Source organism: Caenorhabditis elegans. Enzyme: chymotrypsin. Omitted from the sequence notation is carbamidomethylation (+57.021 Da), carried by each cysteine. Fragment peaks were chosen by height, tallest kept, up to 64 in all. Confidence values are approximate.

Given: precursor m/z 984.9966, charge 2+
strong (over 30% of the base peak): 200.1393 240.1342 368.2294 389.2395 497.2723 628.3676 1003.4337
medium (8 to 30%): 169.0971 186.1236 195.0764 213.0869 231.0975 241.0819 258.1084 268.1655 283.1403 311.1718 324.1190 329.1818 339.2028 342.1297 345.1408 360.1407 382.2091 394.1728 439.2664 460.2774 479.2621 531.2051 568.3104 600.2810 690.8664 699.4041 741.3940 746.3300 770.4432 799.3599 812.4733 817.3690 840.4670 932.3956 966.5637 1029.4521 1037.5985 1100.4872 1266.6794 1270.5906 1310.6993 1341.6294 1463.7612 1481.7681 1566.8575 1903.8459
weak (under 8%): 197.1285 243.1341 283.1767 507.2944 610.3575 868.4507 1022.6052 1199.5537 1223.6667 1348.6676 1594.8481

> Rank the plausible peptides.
{"[Acetyl]-STENGKSADAPVAAPAAKEL": "very strong, 99%"}

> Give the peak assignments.
169.0971 (internal-AP), 186.1236 (internal-GK), 197.1285 (internal-PV), 200.1393 (internal-AK), 213.0869 (b2-18), 231.0975 (b2), 240.1342 (internal-AAP), 243.1341 (y2-18), 258.1084 (internal-ADA), 268.1655 (internal-APV), 311.1718 (internal-AAPA), 329.1818 (internal-AKE), 339.2028 (internal-APVA), 342.1297 (b3-18), 345.1408 (internal-TEN), 360.1407 (b3), 368.2294 (internal-PAAK), 389.2395 (y3), 460.2774 (y4), 497.2723 (internal-PAAKE), 507.2944 (internal-PVAAPA), 531.2051 (b5), 600.2810 (b12^2), 610.3575 (y6-18), 628.3676 (y6), 699.4041 (y7), 746.3300 (b7), 770.4432 (y8), 799.3599 (b8-18), 817.3690 (b8), 932.3956 (b9), 966.5637 (y10), 1003.4337 (b10), 1037.5985 (y11), 1100.4872 (b11), 1199.5537 (b12), 1223.6667 (y13), 1270.5906 (b13), 1310.6993 (y14), 1341.6294 (b14)

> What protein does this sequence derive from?
Protein arginine N-methyltransferase 1 (prmt-1, Q9U2X0), residues 2 to 21.